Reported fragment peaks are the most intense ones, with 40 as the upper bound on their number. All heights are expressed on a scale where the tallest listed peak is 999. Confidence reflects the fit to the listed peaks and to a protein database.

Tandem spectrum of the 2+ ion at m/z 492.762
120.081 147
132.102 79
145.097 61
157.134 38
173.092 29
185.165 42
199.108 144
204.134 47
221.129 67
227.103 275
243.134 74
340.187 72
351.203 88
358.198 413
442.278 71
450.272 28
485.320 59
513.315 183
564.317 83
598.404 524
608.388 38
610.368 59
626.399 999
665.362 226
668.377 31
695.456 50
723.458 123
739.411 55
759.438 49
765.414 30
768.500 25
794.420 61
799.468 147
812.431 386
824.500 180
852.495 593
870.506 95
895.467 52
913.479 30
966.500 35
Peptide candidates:
  ATFTNVFGK: 0.99
Modifications: none
Chemical formula: C46H69N11O13
Matched intensity: 21%
Backbone bonds with an ion: 7 of 8
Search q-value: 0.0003
Protein: Ankyrin repeat and KH domain-containing protein 1 (ANKHD1, Q8IWZ3)
Organism: Homo sapiens
Explained peaks:
y2	204.134
y3	351.203
y4	450.272
y5	564.317
y6	665.362
y7	812.431
y8	913.479
b2	173.092
y7-H2O	794.420
y8-H2O	895.467
a2	145.097
immonium F	120.081
Probable co-eluting peptide: LATRALPEL (2+), giving y1 132.102, y3 358.198, b4 442.278, b5 513.315, b6 626.399, y7 799.468, b8 852.495, y8 870.506

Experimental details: Derived from Homo sapiens. Recorded for this sample: material: primary tumor tissue (colon); clinical group: gastrointestinal stromal tumor; extract: HLA class I peptides (W6/32 immunoprecipitation). No protease was added before measurement. What were the spectra measured on? Orbitrap Ascend.